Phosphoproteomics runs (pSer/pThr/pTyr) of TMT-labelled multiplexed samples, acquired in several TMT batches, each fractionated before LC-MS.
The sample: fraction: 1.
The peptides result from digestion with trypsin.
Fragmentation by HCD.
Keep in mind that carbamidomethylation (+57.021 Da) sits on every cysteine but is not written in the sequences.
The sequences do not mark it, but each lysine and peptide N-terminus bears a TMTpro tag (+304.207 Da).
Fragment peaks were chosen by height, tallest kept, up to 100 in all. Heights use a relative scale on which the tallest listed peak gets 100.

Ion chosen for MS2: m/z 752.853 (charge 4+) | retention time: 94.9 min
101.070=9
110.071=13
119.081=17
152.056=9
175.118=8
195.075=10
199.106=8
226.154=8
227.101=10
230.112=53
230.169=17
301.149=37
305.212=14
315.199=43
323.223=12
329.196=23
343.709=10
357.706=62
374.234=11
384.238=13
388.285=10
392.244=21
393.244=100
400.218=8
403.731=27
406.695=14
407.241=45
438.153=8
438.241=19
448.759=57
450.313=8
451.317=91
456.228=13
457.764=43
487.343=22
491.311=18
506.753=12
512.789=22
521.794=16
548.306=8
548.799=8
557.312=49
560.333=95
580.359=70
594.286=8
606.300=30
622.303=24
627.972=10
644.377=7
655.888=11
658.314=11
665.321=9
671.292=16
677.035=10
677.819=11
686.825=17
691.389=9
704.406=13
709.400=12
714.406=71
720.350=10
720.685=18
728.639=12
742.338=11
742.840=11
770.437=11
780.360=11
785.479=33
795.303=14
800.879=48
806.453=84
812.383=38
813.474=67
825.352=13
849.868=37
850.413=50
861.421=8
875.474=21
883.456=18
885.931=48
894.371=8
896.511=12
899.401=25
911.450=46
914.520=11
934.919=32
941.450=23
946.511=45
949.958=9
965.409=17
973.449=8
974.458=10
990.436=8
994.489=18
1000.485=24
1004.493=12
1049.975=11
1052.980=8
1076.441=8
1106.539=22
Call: SVS[+79.9663]PGVTQAVVEEHCAS[+79.9663]PEEK
Probability: 99%
Could also be: n/a
Mods: phosphorylation on S3 and phosphorylation on S17
Calculated monoisotopic mass: 3007.3896 Da
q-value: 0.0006
Interpreted peaks:
  101.070 Q immonium
  110.071 H immonium
  199.106 internal-PE-CO
  227.101 internal-PE
  230.112 internal-TQ
  301.149 internal-TQA
  305.212 tag ion
  392.244 b1+
  400.218 internal-VTQA
  403.731 y4++
  438.241 y5-H3PO4++
  451.317 y1+
  491.311 b2+
  560.333 b3-H3PO4+
  580.359 y2+
  622.303 y8-H3PO4++
  658.314 b3+
  671.292 y8++
  686.825 y9-H3PO4++
  691.389 y3-H2O+
  709.400 y3+
  714.406 b5-H3PO4+
  800.879 y11-H3PO4++
  806.453 y4+
  812.383 b5+
  813.474 b6-H3PO4+
  849.868 y11++
  850.413 y12-H3PO4++
  875.474 y5-H3PO4+
  883.456 a6+
  885.931 y13-H3PO4++
  899.401 y12++
  911.450 b6+
  914.520 b7-H3PO4+
  934.919 y13++
  946.511 y6-H3PO4+
  949.958 y14-H3PO4++
  973.449 y5+
  990.436 y14-NH3++
  994.489 b7-H2O+
  1000.485 y15-H3PO4++
  1052.980 b17-H3PO4++
  1106.539 y7-H3PO4+